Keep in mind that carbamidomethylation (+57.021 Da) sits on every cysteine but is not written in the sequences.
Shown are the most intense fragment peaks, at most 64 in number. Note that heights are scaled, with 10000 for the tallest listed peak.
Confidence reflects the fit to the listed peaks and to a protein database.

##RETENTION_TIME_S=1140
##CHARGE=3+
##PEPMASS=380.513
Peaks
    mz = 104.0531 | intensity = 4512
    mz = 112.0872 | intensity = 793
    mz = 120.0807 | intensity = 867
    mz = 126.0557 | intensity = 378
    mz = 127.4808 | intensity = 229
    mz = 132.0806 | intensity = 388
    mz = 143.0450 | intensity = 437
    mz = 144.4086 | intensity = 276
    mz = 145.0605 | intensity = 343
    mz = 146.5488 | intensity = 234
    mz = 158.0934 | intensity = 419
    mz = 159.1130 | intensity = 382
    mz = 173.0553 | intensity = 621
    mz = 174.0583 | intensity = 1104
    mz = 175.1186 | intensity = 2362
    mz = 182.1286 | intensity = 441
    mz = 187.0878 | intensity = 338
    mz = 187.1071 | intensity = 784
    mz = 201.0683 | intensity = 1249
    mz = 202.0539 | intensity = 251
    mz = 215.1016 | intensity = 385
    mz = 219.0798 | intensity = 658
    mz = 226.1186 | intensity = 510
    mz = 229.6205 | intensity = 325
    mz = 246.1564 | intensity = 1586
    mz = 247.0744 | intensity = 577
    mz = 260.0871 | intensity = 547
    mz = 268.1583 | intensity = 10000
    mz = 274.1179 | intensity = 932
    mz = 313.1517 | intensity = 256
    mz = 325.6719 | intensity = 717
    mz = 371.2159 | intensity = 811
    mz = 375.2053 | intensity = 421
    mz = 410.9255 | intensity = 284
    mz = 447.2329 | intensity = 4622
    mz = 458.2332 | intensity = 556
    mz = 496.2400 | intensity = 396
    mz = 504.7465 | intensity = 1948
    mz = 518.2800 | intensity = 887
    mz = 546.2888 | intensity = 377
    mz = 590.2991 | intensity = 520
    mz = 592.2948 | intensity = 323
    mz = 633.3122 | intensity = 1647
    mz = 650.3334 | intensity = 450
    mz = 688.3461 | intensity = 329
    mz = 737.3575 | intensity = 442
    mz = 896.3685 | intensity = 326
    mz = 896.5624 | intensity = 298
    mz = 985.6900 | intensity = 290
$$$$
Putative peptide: MDGSVDFGRR, probability 0.99
Mods: none; Theoretical neutral mass: 1138.5189 Da; Explained intensity: 73%; From protein: Fibrinogen beta chain (LOC106590856, A0A1S3QC25); Organism: Salmo salar; Observed mass: 1138.517 Da
Annotated peaks: M immonium = 104.0531, R-NH3 immonium = 112.0872, F immonium = 120.0807, internal GS = 145.0605, y1-NH3 = 158.0934, internal SV-CO = 159.1130, internal DG = 173.0553, y1 = 175.1186, internal SV = 187.1071, internal VD = 215.1016, a2 = 219.0798, b2 = 247.0744, internal DGS = 260.0871, y4^2 = 268.1583, y5^2 = 325.6719, y3-NH3 = 371.2159, y6^2 = 375.2053, y8^2 = 447.2329, y9^2 = 504.7465, y4-NH3 = 518.2800, y5-NH3 = 633.3122, y5 = 650.3334

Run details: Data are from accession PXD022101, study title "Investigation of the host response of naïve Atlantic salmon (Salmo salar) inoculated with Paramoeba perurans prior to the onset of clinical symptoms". The material is from Salmo salar. Proteins were proteolysed with trypsin. The fragmentation method was HCD, and the measurements were made on Q Exactive.